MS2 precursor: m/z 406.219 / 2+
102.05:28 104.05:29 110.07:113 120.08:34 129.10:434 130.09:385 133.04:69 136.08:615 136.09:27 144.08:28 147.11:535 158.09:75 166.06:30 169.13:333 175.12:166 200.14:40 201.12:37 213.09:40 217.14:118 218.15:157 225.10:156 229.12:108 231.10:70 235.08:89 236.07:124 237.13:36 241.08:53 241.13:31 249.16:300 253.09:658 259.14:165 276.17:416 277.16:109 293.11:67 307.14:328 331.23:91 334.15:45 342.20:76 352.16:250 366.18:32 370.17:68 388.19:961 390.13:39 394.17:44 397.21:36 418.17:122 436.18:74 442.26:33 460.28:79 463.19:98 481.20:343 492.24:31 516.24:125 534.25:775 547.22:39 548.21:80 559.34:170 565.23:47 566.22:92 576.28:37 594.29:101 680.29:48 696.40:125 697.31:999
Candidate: DHVELAK (99%)
Molecular formula: C35H58N10O12 | Theoretical neutral mass: 810.4236 Da | Bond coverage: 6 of 6 | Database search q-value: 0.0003
Ions assigned: 253.09 = b2 | 147.11 = y1 | 129.10 = y1-H2O | 130.09 = y1-NH3 | 481.20 = b4 | 352.16 = b3 | 559.34 = y5 | 218.15 = y2 | 225.10 = a2 | 696.40 = y6 | 110.07 = Imm-H | 594.29 = b5 | 463.19 = b4-H2O | 331.23 = y3 | 235.08 = b2-H2O | 460.28 = y4 | 342.20 = internal VEL | 334.15 = b3-H2O | 200.14 = y2-H2O | 576.28 = b5-H2O | 201.12 = y2-NH3 | 397.21 = prec-H2O++ | 442.26 = y4-H2O | 366.18 = internal HVE | 102.05 = Imm-E

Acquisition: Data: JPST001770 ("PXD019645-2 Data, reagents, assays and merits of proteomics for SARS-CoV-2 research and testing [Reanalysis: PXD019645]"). Cleavage enzyme: trypsin. Spectrometer: Orbitrap Fusion Lumos.